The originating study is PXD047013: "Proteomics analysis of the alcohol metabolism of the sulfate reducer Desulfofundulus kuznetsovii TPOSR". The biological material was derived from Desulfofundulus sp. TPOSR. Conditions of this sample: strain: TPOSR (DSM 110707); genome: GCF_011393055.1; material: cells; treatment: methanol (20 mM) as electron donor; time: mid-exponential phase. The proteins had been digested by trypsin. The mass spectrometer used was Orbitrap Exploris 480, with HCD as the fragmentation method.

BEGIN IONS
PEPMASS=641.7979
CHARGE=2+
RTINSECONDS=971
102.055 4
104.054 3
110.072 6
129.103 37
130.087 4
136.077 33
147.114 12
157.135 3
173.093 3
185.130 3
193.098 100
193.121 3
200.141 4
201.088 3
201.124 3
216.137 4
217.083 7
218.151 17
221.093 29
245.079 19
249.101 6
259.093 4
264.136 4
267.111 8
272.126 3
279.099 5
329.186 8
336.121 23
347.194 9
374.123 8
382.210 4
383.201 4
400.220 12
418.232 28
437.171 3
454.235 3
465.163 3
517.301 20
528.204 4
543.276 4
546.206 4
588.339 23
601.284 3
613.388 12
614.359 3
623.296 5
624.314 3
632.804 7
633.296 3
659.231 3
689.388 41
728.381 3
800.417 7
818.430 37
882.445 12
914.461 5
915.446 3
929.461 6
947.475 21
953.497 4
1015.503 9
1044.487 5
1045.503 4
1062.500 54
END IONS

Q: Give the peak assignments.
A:
ion	m/z
y1 +K	147.114
y2 +A	218.151
y3 +E	347.194
y4 +A	418.232
y5 +V	517.301
y6 +A	588.339
y7 +T	689.388
y8 +E	818.430
y9 +E	947.475
y10 +D	1062.500
b2 +GY	221.093
b3 +D	336.121
b4 +E	465.163
y1-H2O	129.103
y1-NH3	130.087
y2-H2O	200.141
y2-NH3	201.124
y3-H2O	329.186
y4-H2O	400.220
y8-H2O	800.417
y9-H2O	929.461
y10-H2O	1044.487
a2	193.098
a4	437.171
int(TA)	173.093
int(AE)	201.088
int(DE-CO)	217.083
int(DE)	245.079
int(EE)	259.093
int(AEA)	272.126
int(YD)	279.099
int(DEE)	374.123
immonium E	102.055
immonium Y	136.077

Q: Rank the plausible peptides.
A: GYDEETAVAEAK
Confidence: 0.99

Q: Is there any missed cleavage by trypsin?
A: None.

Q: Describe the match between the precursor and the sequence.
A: Calc. m/z 641.7935, error +6.8 ppm.

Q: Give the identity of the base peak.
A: The peak at m/z 193.098 belongs to a2, i.e. the first 2 residues (GY), charge 1+, minus CO.